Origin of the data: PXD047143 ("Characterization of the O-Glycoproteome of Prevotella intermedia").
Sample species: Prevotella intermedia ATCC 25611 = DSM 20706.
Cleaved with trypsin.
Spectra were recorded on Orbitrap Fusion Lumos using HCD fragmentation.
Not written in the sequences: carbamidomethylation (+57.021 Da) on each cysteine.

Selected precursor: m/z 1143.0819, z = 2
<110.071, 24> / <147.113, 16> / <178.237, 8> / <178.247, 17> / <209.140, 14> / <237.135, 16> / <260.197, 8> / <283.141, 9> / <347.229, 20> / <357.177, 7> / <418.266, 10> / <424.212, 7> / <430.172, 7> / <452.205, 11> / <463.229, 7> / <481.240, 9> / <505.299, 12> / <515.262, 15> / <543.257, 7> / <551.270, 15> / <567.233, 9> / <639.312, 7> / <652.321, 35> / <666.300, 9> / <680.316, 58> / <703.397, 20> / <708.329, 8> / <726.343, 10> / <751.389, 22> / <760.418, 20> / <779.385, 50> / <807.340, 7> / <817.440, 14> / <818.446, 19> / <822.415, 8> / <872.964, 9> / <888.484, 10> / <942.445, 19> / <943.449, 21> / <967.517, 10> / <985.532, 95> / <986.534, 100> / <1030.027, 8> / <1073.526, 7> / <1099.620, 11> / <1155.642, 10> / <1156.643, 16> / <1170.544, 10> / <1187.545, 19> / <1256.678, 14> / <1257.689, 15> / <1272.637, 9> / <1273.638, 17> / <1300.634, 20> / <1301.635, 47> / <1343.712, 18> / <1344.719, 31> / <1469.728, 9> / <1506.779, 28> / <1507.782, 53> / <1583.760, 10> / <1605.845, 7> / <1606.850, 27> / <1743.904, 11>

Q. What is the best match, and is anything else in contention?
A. IDAGWHVYSTGLPAGGPTSASIK (confident)

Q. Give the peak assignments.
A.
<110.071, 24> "imm H" / <147.113, 16> "y1+" / <178.237, 8> "?" / <178.247, 17> "?" / <209.140, 14> "int(HV-CO)" / <237.135, 16> "int(HV)" / <260.197, 8> "y2+" / <283.141, 9> "int(PAGG)" / <347.229, 20> "y3+" / <357.177, 7> "b4+" / <418.266, 10> "y4+" / <424.212, 7> "?" / <430.172, 7> "int(DAGW)" / <452.205, 11> "int(AGWH)" / <463.229, 7> "?" / <481.240, 9> "int(PAGGPT)" / <505.299, 12> "y5+" / <515.262, 15> "a5+" / <543.257, 7> "b5+" / <551.270, 15> "?" / <567.233, 9> "?" / <639.312, 7> "?" / <652.321, 35> "a6+" / <666.300, 9> "?" / <680.316, 58> "b6+" / <703.397, 20> "y7+" / <708.329, 8> "?" / <726.343, 10> "?" / <751.389, 22> "a7+" / <760.418, 20> "y8+" / <779.385, 50> "b7+" / <807.340, 7> "?" / <817.440, 14> "y9+" / <818.446, 19> "?" / <822.415, 8> "?" / <872.964, 9> "?" / <888.484, 10> "y10+" / <942.445, 19> "b8+" / <943.449, 21> "b8+ M+1" / <967.517, 10> "y11-H2O+" / <985.532, 95> "y11+" / <986.534, 100> "y11+ M+1" / <1030.027, 8> "?" / <1073.526, 7> "?" / <1099.620, 11> "?" / <1155.642, 10> "y13+" / <1156.643, 16> "?" / <1170.544, 10> "?" / <1187.545, 19> "b11+" / <1256.678, 14> "y14+" / <1257.689, 15> "y14+ M+1" / <1272.637, 9> "a12+" / <1273.638, 17> "?" / <1300.634, 20> "b12+" / <1301.635, 47> "?" / <1343.712, 18> "y15+" / <1344.719, 31> "?" / <1469.728, 9> "?" / <1506.779, 28> "y16+" / <1507.782, 53> "?" / <1583.760, 10> "?" / <1605.845, 7> "y17+" / <1606.850, 27> "?" / <1743.904, 11> "?"

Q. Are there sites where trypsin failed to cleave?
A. No site was missed.

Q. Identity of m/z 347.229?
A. For m/z 347.229, the assignment is y3+: the last 3 residues (SIK), charge 1+.

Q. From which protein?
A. Thiol:disulfide interchange protein DsbD (PIOMA14_I_1931, A0A0T7AN77), residues 62 to 84 (other genes whose proteins hold it: 12).